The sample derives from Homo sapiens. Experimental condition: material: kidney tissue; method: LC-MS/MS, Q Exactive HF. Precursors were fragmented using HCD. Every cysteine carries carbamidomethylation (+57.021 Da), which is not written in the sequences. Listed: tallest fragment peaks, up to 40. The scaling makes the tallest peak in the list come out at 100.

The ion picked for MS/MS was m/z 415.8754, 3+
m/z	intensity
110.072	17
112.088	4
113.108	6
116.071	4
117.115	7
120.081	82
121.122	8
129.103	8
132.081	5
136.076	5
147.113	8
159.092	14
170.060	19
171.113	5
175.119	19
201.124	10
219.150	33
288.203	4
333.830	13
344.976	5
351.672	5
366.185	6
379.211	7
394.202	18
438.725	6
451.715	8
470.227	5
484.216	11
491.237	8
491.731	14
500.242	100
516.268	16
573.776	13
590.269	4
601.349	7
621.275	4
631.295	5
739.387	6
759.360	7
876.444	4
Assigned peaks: [(110.072, "Imm-H"), (112.088, "Imm-R-NH3"), (120.081, "Imm-F"), (175.119, "y1+"), (219.150, "a2+"), (333.830, "y8+++"), (379.211, "y3+"), (394.202, "y6++"), (451.715, "y7++"), (484.216, "int PDRD"), (491.237, "y8-H2O++"), (491.731, "y8-NH3++"), (500.242, "y8++"), (516.268, "y4+"), (573.776, "y9++"), (621.275, "int PDRDH"), (631.295, "y5+")]
Leading candidate: VFPDRDHFGR (confident, 99%)
Modified residues: none | Calculated monoisotopic mass: 1244.6051 Da | Error: -0.5 ppm | Explained intensity: 70% | Source protein: Methylcrotonoyl-CoA carboxylase beta chain, mitochondrial (MCCC2, Q9HCC0)